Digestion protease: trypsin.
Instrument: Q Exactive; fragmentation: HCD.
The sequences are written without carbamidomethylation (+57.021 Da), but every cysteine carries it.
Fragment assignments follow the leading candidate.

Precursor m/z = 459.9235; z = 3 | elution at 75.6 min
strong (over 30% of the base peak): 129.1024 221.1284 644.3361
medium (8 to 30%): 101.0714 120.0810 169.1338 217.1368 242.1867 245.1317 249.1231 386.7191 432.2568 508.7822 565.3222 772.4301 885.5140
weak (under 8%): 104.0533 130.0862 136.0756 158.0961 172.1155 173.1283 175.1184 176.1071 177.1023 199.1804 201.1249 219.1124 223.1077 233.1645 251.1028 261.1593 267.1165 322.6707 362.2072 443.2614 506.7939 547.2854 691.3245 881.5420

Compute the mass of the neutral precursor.
Evaluating 3 × (m/z − 1.00728) gives 1376.749 Da.

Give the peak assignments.
y1 +R (175.1184) | y4 +AVS (432.2568) | y5 +D (547.2854) | y6 +P (644.3361) | y6^2 (322.6707) | y7 +K (772.4301) | y7^2 (386.7191) | y8 +I (885.5140) | y8^2 (443.2614) | y9^2 +M (508.7822) | y10^2 +L (565.3222) | b2 +TF (249.1231) | b3 +L (362.2072) | a2 (221.1284) | internal LM-28 (217.1368) | internal FL-28 (233.1645) | internal IK (242.1867) | internal LM (245.1317) | internal FL (261.1593) | imm. M (104.0533) | imm. F (120.0810)

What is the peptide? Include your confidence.
TFLMIKPDAVSR (confidence 99%)

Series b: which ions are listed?
b2 and b3.